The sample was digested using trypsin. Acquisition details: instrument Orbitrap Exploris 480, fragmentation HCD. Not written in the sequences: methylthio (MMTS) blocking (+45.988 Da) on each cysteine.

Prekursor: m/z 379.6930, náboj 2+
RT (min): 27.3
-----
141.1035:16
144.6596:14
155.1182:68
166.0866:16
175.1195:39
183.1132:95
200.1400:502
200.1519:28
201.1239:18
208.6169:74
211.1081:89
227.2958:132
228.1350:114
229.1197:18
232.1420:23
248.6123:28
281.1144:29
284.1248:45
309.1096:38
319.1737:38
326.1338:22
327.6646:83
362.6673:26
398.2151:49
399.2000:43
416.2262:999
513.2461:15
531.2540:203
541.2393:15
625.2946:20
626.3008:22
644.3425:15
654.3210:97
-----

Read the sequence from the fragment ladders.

Neutral mass 757.371 Da (precursor m/z 379.6930, 2+).

y series, reading in from the C-terminus, initial value water plus a proton (19.018):
y1 175.1195: +156.1017 = R
y2 232.1420: +57.0225 = G
y3 319.1737: +87.0317 = S
y4 416.2262: +97.0525 = P
y5 531.2540: +115.0278 = D
y6 644.3425: +113.0885 = L/I
How far from the last y ion to MH+? 114.04 = N

The matching peptide is NLDPSGR; 757.372 Da is its calculated mass. These steps cannot tell L from I.

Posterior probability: 99%
Labelled peaks: 175.1195 = y1; 200.1400 = a2; 201.1239 = int. LD-CO; 208.6169 = y4²⁺; 211.1081 = b2-NH3; 228.1350 = b2; 229.1197 = int. LD; 232.1420 = y2; 319.1737 = y3; 326.1338 = b3-NH3; 398.2151 = y4-H2O; 399.2000 = y4-NH3; 416.2262 = y4; 513.2461 = y5-H2O; 531.2540 = y5; 644.3425 = y6